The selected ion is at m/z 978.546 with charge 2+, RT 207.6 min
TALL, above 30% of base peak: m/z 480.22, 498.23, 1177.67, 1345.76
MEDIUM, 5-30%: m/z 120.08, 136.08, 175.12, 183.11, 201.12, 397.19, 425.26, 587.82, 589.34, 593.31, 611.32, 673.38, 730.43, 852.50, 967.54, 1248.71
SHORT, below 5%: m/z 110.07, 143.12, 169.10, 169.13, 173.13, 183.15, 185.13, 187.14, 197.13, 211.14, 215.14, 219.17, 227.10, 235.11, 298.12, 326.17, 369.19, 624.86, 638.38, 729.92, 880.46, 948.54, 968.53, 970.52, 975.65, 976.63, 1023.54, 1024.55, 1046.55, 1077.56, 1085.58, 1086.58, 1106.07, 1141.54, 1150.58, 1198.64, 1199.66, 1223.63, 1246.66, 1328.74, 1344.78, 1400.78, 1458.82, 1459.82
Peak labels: 1345.76 -> y12 | 480.22 -> b4-H2O | 498.23 -> b4 | 1177.67 -> y10 | 673.38 -> y12++ | 593.31 -> b5-H2O | 589.34 -> y10++ | 397.19 -> b3 | 852.50 -> y7 | 967.54 -> y8 | 730.43 -> y13++ isotope | 183.11 -> int VT-H2O | 1248.71 -> y11 | 201.12 -> int VT | 175.12 -> y1 | 611.32 -> b5 | 425.26 -> y3 | 729.92 -> y13++ | 197.13 -> int TL-H2O | 169.10 -> int PA | 183.15 -> int LP-CO | 326.17 -> int PLD | 110.07 -> imm H | 1328.74 -> y12-NH3 | 298.12 -> b2 | 638.38 -> y5 | 211.14 -> int LP | 173.13 -> int VT-CO | 215.14 -> int TL | 369.19 -> a3 | 624.86 -> y11++ | 187.14 -> int TL-CO
Peptide: [Gln->pyro-Glu]-QWVTLPAPLDTINVHLR (99%)
Modified residues: cyclisation to pyroglutamate on the N-terminus | Cleavages seen: 11 of 16 | Protein match: Lysosomal alpha-glucosidase (GAA, P10253) | Order taken from the database: Q1-W2, P8-L9, T11-I12, N13-V14, H15-L16

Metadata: In terms of species, the sample is from Homo sapiens. Conditions of this sample: material: FFPE prostate tissue; extract: whole cell protein extract; method: super-SILAC spike-in, SAX fractionation, Q Exactive. These are HCD spectra.